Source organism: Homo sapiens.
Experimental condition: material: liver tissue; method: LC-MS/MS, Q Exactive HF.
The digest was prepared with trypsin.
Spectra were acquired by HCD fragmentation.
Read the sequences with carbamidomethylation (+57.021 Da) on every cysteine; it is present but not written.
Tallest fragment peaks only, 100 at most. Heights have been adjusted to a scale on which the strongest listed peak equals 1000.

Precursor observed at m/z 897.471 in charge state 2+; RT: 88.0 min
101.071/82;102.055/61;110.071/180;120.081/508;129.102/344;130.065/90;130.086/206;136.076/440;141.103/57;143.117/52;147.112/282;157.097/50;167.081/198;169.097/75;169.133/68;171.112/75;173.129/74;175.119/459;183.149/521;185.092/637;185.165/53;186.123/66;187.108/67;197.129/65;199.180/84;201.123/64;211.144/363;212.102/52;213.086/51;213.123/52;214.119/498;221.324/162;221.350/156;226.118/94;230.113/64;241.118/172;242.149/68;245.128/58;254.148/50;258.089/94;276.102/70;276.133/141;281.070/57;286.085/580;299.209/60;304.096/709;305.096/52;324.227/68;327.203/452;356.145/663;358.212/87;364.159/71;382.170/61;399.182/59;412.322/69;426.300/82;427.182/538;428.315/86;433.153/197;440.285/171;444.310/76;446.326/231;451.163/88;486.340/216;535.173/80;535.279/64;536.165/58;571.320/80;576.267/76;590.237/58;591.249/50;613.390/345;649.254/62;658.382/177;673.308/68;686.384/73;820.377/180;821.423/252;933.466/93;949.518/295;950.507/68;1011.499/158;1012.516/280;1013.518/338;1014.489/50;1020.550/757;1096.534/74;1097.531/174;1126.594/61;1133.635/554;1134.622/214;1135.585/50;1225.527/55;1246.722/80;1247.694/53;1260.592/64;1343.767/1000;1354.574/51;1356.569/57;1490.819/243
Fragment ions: Imm-Q = 101.07 | Imm-E = 102.06 | Imm-F = 120.08 | Imm-Y = 136.08 | y1 = 175.12 | a2 = 276.10 | b2-H2O = 286.09 | b2 = 304.10 | internal-PII = 324.23 | internal-FPI = 358.21 | b3-H2O = 433.15 | b3 = 451.16 | y4 = 486.34 | y6 = 658.38 | internal-PIIAQY = 686.38 | y8 = 949.52 | y9 = 1020.55 | y10 = 1133.64 | y11 = 1246.72 | y12 = 1343.77 | y13 = 1490.82
Putative peptide: (carb)-EMFPIIAQYGDVLVR, 0.99
Molecular formula: C82H128N20O23S; Calculated monoisotopic mass: 1792.9182 Da; Share of listed intensity explained: 37%; Cleavages seen: 9 of 14; Measured neutral mass: 1792.927 Da; Stretches of unproven order: E1-M2, Q8-Y9, G10-D11, V12-V14